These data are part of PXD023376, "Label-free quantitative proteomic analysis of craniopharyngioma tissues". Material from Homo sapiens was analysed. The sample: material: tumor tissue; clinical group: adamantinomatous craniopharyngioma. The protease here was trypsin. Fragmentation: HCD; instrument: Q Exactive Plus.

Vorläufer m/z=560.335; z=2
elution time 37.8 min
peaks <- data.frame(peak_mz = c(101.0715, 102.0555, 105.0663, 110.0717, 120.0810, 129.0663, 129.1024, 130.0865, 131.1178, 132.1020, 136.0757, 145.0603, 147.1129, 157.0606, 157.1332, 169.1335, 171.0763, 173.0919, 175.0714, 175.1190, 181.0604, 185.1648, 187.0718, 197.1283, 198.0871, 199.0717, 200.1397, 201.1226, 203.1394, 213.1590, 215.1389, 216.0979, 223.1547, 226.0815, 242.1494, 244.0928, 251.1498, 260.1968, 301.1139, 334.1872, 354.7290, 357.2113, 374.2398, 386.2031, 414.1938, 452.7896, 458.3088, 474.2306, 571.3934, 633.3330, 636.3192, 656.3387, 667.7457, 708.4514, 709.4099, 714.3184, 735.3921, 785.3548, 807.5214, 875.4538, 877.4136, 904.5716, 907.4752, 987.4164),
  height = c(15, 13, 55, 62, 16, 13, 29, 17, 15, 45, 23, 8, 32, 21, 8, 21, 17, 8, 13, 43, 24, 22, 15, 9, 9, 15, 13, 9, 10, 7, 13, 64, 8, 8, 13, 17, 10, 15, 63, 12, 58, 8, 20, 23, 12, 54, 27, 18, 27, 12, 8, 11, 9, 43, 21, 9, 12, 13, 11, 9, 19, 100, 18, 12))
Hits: {"SQPVHILAVR": 0.99}
Modifications: none | Calculated mass: 1118.6560 Da | Intensity explained: 39% | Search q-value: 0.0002 | Species: Homo sapiens
Annotated peaks:
mz,ion
175.1190,y1 +R
458.3088,y4 +LAV
571.3934,y5 +I
708.4514,y6 +H
354.7290,y6(2+)
807.5214,y7 +V
904.5716,y8 +P
452.7896,y8(2+)
216.0979,b2 +SQ
198.0871,b2-H2O
199.0717,b2-NH3
334.1872,int PVH
101.0715,Q immonium
110.0717,H immonium